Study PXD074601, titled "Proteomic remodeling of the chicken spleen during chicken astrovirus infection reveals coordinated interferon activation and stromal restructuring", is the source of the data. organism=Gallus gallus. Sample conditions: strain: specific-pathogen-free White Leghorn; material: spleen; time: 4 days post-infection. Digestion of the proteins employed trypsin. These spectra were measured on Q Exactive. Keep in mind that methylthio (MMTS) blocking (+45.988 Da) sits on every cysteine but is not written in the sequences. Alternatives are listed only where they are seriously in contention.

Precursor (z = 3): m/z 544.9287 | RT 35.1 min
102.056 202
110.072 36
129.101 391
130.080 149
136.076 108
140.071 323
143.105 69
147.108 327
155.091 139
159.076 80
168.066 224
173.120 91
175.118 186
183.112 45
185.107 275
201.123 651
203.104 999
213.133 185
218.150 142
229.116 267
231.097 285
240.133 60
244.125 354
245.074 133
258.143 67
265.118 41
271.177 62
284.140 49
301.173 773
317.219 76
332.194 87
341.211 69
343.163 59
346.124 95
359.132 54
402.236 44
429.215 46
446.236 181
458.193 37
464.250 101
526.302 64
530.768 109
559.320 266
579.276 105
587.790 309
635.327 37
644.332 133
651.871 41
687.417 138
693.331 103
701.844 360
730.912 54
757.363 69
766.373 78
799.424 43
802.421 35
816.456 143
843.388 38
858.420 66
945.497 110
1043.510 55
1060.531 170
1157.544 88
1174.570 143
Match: TEDLNDEEKLNNAK
ID confidence: high
Runners-up: -
Molecular formula: C66H109N19O29
Calculated mass: 1631.7639 Da
Backbone bonds with an ion: 12 of 13
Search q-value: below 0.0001
Neutral mass: 1631.764 Da
Peak identities: 203.104 is a2; 201.123 is y2-NH3; 129.101 is y1-H2O; 701.844 is y12²⁺; 587.790 is y10²⁺; 231.097 is b2; 229.116 is internal-DL; 559.320 is y5; 102.056 is Imm-E; 446.236 is y4; 1060.531 is y9; 816.456 is y7; 1174.570 is y10; 218.150 is y2; 687.417 is y6; 644.332 is y11²⁺; 945.497 is y8; 530.768 is y9²⁺; 579.276 is y10-NH3²⁺; 693.331 is y12-NH3²⁺; 464.250 is y8-H2O²⁺; 346.124 is b3; 1157.544 is y10-NH3; 332.194 is y3; 766.373 is y13²⁺; 757.363 is y13-H2O²⁺; 258.143 is internal-EK; 240.133 is internal-EK-H2O; 343.163 is internal-DLN; 1043.510 is y9-NH3; 429.215 is y4-NH3; 799.424 is y7-NH3; 635.327 is y11-H2O²⁺